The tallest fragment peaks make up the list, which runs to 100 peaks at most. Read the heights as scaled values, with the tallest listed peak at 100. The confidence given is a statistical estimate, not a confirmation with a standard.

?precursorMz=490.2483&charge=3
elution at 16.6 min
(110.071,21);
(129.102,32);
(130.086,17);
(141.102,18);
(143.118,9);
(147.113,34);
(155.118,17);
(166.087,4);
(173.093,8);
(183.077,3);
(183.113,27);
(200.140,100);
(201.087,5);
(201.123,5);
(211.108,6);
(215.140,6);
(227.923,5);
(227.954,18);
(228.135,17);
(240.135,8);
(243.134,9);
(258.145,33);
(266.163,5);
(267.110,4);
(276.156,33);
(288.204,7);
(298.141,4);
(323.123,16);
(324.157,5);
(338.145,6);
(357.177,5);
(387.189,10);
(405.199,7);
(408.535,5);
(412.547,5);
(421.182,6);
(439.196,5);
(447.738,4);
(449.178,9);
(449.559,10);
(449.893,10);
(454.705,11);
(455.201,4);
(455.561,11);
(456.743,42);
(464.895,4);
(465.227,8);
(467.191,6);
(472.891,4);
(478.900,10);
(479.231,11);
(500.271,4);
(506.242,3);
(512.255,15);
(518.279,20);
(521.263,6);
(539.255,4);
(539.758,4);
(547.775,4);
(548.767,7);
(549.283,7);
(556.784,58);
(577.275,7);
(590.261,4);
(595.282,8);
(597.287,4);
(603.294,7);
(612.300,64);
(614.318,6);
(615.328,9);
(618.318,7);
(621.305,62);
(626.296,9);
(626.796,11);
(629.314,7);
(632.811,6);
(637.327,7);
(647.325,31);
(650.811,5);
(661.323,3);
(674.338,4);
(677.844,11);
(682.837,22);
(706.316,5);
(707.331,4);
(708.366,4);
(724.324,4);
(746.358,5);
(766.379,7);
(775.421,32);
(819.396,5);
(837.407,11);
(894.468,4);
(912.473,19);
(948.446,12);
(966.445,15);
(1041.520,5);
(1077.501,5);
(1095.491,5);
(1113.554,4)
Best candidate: NLEAQ(+0.98)HKELEEK - very strong
Molecular formula: C62H101N17O24 | Calculated monoisotopic mass: 1467.7205 Da | Error: +1.7 ppm | Explained intensity: 61% | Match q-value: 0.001
Assignments:
- y_1, 147.11
- y_2, 276.16
- y_3, 405.20
- y_4, 518.28
- y_5, 647.33
- y_6, 775.42
- y_7, 912.47
- y_7²⁺, 456.74
- y_8, 1041.52
- y_8²⁺, 521.26
- y_9²⁺, 556.78
- y_10²⁺, 621.31
- y_11²⁺, 677.84
- b_2, 228.14
- b_3, 357.18
- b_10²⁺, 597.29
- y_1-H2O, 129.10
- y_1-NH3, 130.09
- y_2-H2O, 258.15
- y_3-H2O, 387.19
- y_4-H2O, 500.27
- y_5-H2O, 629.31
- y_7-H2O, 894.47
- y_7-H2O²⁺, 447.74
- y_8-H2O²⁺, 512.26
- y_9-H2O²⁺, 547.78
- y_10-H2O²⁺, 612.30
- b_2-NH3, 211.11
- a_2, 200.14
- EA-CO internal, 173.09
- EA-H2O internal, 183.08
- EA internal, 201.09
- LE-CO internal, 215.14
- LE internal, 243.13
- HK internal, 266.16
- Q(+0.98)H internal, 267.11
- AQ(+0.98)H internal, 338.15
- EAQ(+0.98)H internal, 467.19
- imm. H, 110.07

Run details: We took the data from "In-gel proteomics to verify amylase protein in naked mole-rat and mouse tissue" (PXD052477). The study covers Mus musculus and Heterocephalus glaber. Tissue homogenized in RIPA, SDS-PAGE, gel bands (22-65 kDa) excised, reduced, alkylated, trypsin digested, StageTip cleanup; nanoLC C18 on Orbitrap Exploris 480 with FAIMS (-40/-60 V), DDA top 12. Sample conditions: extract: in-gel tryptic digest. The protease here was trypsin. Spectra were acquired by HCD fragmentation; the instrument was Orbitrap Exploris 480.